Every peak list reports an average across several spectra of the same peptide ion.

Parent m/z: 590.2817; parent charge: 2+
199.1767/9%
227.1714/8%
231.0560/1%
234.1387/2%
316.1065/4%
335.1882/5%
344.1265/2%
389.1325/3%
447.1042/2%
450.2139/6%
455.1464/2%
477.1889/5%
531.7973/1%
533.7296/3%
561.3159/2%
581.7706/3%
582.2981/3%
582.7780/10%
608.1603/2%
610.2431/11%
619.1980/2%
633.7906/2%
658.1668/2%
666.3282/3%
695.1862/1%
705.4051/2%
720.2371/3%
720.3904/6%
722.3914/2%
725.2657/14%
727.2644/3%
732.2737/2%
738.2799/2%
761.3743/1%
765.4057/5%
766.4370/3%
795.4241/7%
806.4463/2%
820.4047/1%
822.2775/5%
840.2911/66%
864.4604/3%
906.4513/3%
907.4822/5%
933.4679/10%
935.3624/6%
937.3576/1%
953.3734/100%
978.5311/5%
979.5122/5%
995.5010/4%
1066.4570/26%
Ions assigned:
- 234.14: y2
- 335.19: y3
- 450.21: y4
- 610.24: y5
- 725.27: y6
- 840.29: y7
- 953.37: y8
- 477.19: y8(2+)
- 1066.46: y9
- 533.73: y9(2+)
- 227.17: b2
- 822.28: y7-18
- 935.36: y8-18
- 199.18: a2
- 231.06: DD internal
Sequence: ILIDDC(cam)DTSK [99%]
Modified residues: carbamidomethylation on C6
Molecular formula: C48H82N12O20S
Share of listed intensity explained: 69%
Cleavages seen: 8 of 9
Order not shown by the fragments: S9-K10

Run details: The biological source of the sample is Zea mays. For these spectra the fragmentation method was CID.